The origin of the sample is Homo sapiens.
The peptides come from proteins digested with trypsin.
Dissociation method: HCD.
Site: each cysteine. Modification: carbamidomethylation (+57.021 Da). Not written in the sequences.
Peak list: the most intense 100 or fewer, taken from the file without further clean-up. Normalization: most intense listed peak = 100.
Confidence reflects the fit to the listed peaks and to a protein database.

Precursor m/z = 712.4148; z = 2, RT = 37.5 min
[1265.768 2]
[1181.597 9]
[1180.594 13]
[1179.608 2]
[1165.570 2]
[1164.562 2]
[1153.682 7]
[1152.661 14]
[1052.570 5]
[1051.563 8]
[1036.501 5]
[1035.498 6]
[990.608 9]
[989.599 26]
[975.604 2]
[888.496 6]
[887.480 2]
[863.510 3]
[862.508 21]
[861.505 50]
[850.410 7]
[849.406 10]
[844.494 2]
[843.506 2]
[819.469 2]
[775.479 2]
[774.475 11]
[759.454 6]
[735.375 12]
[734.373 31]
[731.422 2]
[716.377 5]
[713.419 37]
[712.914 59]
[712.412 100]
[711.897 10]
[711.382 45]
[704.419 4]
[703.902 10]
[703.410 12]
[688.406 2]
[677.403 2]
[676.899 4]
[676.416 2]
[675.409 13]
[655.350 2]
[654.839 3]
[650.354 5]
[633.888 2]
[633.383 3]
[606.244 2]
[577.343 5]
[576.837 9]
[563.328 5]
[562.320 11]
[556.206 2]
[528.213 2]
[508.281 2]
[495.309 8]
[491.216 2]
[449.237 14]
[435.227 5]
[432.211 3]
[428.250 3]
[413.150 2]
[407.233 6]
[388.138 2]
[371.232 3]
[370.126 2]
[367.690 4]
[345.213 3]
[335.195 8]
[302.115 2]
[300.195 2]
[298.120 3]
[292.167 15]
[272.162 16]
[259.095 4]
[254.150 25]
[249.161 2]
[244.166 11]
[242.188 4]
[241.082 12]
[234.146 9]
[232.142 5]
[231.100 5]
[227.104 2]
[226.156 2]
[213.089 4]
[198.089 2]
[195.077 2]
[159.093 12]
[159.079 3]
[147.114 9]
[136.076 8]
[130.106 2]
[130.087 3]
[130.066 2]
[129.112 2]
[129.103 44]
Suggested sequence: ASIYKSVIINTSK [very high]
Formula: C64H110N16O20
Mass error: +4.8 ppm
Cleavages seen: 12 of 12
From protein: Flavin-containing monooxygenase 5 (FMO5, P49326)
Residues: 53-65
Ion assignments: 129.103 y1-H2O, 130.087 y1-NH3, 136.076 immonium Y, 147.114 y1, 159.079 b2, 234.146 y2, 244.166 a3, 254.150 b3-H2O, 272.162 b3, 292.167 internal YK, 300.195 internal SVI, 335.195 y3, 407.233 a4, 432.211 y4-NH3, 435.227 b4, 449.237 y4, 495.309 y9²⁺, 562.320 y5, 563.328 y5 13C, 576.837 y10²⁺, 577.343 y10²⁺ 13C, 633.383 y11²⁺, 633.888 y11²⁺ 13C, 650.354 b6, 675.409 y6, 676.416 y6 13C, 676.899 y12²⁺, 677.403 y12²⁺ 13C, 703.410 parent-H2O²⁺, 703.902 parent-NH3²⁺, 712.412 parent²⁺, 712.914 parent²⁺ 13C, 713.419 parent²⁺ 13C2, 731.422 b7-H2O, 774.475 y7, 775.479 y7 13C, 843.506 y8-H2O, 844.494 b8-H2O, 861.505 y8, 862.508 y8 13C, 863.510 y8 13C2, 975.604 b9, 989.599 y9, 990.608 y9 13C, 1152.661 y10, 1265.768 y11